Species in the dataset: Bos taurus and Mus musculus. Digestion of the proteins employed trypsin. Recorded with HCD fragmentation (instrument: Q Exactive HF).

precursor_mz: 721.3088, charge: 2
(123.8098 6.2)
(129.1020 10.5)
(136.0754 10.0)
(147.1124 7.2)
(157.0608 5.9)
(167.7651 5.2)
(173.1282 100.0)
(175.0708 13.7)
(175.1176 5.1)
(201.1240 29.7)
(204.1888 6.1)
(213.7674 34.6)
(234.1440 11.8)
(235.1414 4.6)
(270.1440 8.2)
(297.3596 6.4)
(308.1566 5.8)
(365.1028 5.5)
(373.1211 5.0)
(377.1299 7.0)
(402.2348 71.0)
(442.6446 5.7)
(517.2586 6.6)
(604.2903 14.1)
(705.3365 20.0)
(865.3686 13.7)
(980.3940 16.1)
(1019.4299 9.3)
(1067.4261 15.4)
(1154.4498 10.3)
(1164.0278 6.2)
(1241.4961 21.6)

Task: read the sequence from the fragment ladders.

The uncharged mass of the precursor at m/z 721.3088 (2+) is 1440.603 Da.

Series: y; read from: C-terminus; start: water plus a proton (19.018):
y1 147.1124: +128.0946 = K
y2 234.1440: +87.0316 = S
y4 402.2348: +168.0908 = a gap that may be A + P (this step gives no order)
y5 517.2586: +115.0238 = D
y6 604.2903: +87.0317 = S
y7 705.3365: +101.0462 = T
y8 865.3686: +160.0321 = C(+57.02)
y9 980.3940: +115.0254 = D
y10 1067.4261: +87.0321 = S
y11 1154.4498: +87.0237 = S
y12 1241.4961: +87.0463 = S
Spacing between the final y ion and MH+: 200.11 = a gap that may be L/I + S, or T + V (this step gives no order)

Combined: (200.11 Da)SSSDC(cam)TSD(168.0908 Da)SK. These steps give only the mass of each gap.

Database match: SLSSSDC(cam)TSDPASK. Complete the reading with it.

The gap of 200.11 is SL, calculated 200.116.
The gap of 168.0908 is PA, calculated 168.090.
Whole peptide: calculated 1440.604 Da, measured 1440.603.

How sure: secure
Labelled peaks:
  129.1020 y1-H2O
  147.1124 y1
  157.0608 internal SS-H2O
  173.1282 a2
  175.0708 internal SS
  201.1240 b2
  234.1440 y2
  270.1440 b3-H2O
  377.1299 internal SSSD
  402.2348 y4
  517.2586 y5
  604.2903 y6
  705.3365 y7
  865.3686 y8
  980.3940 y9
  1067.4261 y10
  1154.4498 y11
  1241.4961 y12